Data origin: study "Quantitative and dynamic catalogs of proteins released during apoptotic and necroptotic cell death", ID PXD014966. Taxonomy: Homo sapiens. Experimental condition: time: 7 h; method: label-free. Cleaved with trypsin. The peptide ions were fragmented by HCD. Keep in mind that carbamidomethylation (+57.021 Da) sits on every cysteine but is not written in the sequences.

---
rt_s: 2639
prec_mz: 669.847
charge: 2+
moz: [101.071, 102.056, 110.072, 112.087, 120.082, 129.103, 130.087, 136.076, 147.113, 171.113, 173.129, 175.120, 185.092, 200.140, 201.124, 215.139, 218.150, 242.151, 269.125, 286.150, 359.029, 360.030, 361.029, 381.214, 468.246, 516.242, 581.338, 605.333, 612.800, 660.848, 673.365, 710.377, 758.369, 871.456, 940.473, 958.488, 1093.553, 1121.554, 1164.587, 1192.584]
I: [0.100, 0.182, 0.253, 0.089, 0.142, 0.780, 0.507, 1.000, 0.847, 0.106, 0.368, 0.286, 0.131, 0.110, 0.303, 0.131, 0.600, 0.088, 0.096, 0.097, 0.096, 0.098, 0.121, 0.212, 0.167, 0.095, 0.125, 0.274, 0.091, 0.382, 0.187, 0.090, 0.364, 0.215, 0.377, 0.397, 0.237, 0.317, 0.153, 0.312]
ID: ERTEIELSYAK
Match probability: 99%
Theoretical neutral mass: 1337.6827 Da
Explained intensity: 79%
Bonds covered: 9 of 10
Protein's organism: Homo sapiens
Neutral mass: 1337.679 Da
Order taken from the database: T3-E4
Peaks accounted for:
- Imm-Y, 136.076
- y1, 147.113
- y1-H2O, 129.103
- y2, 218.150
- y1-NH3, 130.087
- b8, 958.488
- prec-H2O 2+, 660.848
- b8-H2O, 940.473
- b6, 758.369
- b9, 1121.554
- b10, 1192.584
- y2-NH3, 201.124
- y10 2+, 605.333
- a9, 1093.553
- b7, 871.456
- y3, 381.214
- a1, 102.056
- y4, 468.246
- a10, 1164.587
- y5, 581.338
- y2-H2O, 200.140
- b2, 286.150
- b2-NH3, 269.125
- b4, 516.242
- y6, 710.377
- Imm-R-NH3, 112.087